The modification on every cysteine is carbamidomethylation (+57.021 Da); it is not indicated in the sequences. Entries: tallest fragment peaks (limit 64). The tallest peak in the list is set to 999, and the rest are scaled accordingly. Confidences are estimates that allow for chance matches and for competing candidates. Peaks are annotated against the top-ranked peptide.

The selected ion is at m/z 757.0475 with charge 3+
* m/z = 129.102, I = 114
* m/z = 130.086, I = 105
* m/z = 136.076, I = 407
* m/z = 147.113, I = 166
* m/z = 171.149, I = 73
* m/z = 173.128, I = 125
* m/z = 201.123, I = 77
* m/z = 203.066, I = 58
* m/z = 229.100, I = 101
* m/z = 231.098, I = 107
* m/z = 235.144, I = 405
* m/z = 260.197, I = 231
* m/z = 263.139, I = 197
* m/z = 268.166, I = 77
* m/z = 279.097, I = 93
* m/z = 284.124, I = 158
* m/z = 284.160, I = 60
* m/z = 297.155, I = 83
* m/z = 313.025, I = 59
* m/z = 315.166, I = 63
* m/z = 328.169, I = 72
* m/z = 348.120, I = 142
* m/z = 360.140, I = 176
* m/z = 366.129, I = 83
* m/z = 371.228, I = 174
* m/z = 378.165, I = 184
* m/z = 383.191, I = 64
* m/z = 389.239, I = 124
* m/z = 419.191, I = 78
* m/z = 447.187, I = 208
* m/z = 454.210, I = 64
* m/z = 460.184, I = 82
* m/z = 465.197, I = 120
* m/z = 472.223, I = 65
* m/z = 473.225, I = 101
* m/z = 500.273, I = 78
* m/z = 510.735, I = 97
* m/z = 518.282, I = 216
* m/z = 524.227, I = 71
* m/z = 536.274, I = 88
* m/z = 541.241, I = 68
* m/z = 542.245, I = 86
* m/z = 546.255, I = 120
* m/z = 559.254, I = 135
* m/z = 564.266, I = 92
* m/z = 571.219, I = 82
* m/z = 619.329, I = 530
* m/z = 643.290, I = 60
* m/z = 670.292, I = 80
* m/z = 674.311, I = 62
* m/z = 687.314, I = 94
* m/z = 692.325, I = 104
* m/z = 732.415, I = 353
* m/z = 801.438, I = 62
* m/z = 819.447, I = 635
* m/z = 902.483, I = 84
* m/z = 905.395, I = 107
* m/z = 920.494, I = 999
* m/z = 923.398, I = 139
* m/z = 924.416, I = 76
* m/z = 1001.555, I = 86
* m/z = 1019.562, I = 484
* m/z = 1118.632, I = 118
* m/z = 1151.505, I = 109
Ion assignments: 147.113 -> y1 +K; 260.197 -> y2 +L; 389.239 -> y3 +E; 518.282 -> y4 +E; 619.329 -> y5 +T; 732.415 -> y6 +L; 819.447 -> y7 +S; 920.494 -> y8 +T; 1019.562 -> y9 +V; 1118.632 -> y10 +V; 263.139 -> b2 +VY; 378.165 -> b3 +D; 465.197 -> b4 +S; 564.266 -> b5 +V; 692.325 -> b6 +Q; 1151.505 -> b11; 129.102 -> y1-H2O; 130.086 -> y1-NH3; 371.228 -> y3-H2O; 500.273 -> y4-H2O; 801.438 -> y7-H2O; 902.483 -> y8-H2O; 1001.555 -> y9-H2O; 447.187 -> b4-H2O; 546.255 -> b5-H2O; 674.311 -> b6-H2O; 905.395 -> b9-H2O; 235.144 -> a2; 536.274 -> a5; 173.128 -> internal VT-CO; 201.123 -> internal VT; 203.066 -> internal DS; 229.100 -> internal PM; 231.098 -> internal TE; 279.097 -> internal YD; 297.155 -> internal SVQ-H2O; 315.166 -> internal SVQ; 328.169 -> internal PMV; 348.120 -> internal YDS-H2O; 360.140 -> internal TEE; 366.129 -> internal YDS; 473.225 -> internal LTEE; 136.076 -> imm. Y
Possible identities: {"VYDSVQSSGPMVVTSLTEELK": 0.99}
Formula: C98H161N23O36S | Calculated mass: 2268.1195 Da | Share of listed intensity explained: 82% | Protein's organism: Homo sapiens

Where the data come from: Organism of origin: Homo sapiens. Protease: trypsin. Fragmentation type: HCD.